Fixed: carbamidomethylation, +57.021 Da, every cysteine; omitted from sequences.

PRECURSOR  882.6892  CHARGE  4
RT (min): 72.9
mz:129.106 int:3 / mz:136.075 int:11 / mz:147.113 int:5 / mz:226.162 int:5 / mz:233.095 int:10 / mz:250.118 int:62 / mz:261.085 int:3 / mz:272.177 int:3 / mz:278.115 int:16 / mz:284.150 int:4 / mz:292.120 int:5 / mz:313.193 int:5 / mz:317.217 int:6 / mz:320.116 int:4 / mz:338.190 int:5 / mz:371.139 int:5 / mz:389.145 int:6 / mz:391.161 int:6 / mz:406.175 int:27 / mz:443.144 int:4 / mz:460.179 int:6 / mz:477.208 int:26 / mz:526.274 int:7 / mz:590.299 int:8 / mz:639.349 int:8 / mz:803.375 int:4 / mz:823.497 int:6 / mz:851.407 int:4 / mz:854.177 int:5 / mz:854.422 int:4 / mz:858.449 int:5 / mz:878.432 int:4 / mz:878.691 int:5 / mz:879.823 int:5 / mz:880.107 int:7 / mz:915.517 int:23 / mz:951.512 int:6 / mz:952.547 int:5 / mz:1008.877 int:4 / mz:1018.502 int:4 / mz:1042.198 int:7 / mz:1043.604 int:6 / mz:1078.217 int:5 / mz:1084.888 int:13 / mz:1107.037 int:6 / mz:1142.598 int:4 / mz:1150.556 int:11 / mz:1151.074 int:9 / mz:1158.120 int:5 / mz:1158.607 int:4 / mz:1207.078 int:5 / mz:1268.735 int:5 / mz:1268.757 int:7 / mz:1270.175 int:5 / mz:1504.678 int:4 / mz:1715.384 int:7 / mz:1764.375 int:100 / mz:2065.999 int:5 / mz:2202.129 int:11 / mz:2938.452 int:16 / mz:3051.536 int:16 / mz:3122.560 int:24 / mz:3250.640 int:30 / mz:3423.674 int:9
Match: NYQAISTISHISFAEDESVS[Phospho]PKKPTSIAEVAK, moderate / NYQAISTISHISFAEDES[Phospho]VSPKKPTSIAEVAK, very weak
Too few site-determining ions to place the modification firmly.
Observed mass: 3526.728 Da
Peak identities (first sequence):
147.113  y(1) +K
317.217  y(3) +VA
915.517  y(9)
1043.604  y(10) +K
1268.757  y(12) +PK
2065.999  y(19)
1107.037  y(20)(2+) +F
1150.556  y(21)(2+) +S
1207.078  y(22)(2+) +I
2938.452  y(27)
3051.536  y(28) +I
3122.560  y(29) +A
3250.640  y(30) +Q
854.177  y(31)(4+) +Y
278.115  b(2) +NY
406.175  b(3) +Q
477.208  b(4) +A
590.299  b(5) +I
2202.129  y(21)-H3PO4
1158.120  y(22)-H3PO4(2+)
1270.175  y(24)-H3PO4(2+)
261.085  b(2)-NH3
389.145  b(3)-NH3
460.179  b(4)-NH3
250.118  a(2)
878.432  precursor-NH3(4+)
1764.375  precursor(2+)
136.075  Y immonium
854.422  y(31)(4+)+i

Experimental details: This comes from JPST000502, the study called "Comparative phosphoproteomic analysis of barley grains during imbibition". Sample details: organism: Hordeum vulgare; strain: Golden Promise; material: embryo; extract: phosphopeptide enrichment (HAMMOC, titania). The proteins had been digested by trypsin. Instrument of acquisition: TripleTOF 5600.